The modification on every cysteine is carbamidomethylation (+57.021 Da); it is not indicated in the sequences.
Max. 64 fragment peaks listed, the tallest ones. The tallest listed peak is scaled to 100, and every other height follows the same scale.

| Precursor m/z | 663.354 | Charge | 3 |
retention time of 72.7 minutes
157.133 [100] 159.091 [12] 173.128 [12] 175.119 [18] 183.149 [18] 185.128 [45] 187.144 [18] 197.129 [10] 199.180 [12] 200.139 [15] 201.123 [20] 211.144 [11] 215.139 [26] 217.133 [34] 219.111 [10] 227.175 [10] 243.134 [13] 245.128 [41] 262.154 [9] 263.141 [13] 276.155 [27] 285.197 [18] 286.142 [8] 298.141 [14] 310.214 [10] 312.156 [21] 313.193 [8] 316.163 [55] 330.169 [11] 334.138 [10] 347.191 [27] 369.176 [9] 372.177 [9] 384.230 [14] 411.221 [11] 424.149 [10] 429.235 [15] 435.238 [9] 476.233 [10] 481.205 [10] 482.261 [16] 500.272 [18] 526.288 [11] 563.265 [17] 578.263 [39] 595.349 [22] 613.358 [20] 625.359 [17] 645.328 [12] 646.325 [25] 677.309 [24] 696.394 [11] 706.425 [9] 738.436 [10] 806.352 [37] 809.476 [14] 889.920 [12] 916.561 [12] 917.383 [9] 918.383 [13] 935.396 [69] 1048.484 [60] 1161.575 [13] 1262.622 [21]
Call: AIVDTIITIIEENSEAKE - secure
Modified residues: none
Formula: C86H146N20O33
Theoretical neutral mass: 1987.0361 Da
Matched intensity: 56%
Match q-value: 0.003
Matched peaks: {"157.133": "a2", "935.396": "y8", "1048.484": "y9", "185.128": "b2", "806.352": "y7", "347.191": "y3", "276.155": "y2", "215.139": "int TI", "677.309": "y6", "595.349": "b6-18", "1262.622": "y11", "613.358": "b6", "187.144": "int TI-28", "500.272": "b5", "563.265": "y5", "482.261": "b5-18", "200.139": "int AK", "429.235": "int IVDT", "809.476": "b8-18", "243.134": "int IE", "1161.575": "y10", "918.383": "y8-17", "199.180": "int II-28", "330.169": "y3-17", "476.233": "y4", "227.175": "int II", "197.129": "int TI-18", "372.177": "int IEE", "917.383": "y8-18"}

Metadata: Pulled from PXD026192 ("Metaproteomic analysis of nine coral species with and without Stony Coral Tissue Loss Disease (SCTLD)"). Conditions of this sample: organism: Meandrina meandrites; material: coral nubbin (tissue with skeleton). The enzyme used for digestion was trypsin. Which instrument? Orbitrap Fusion Lumos.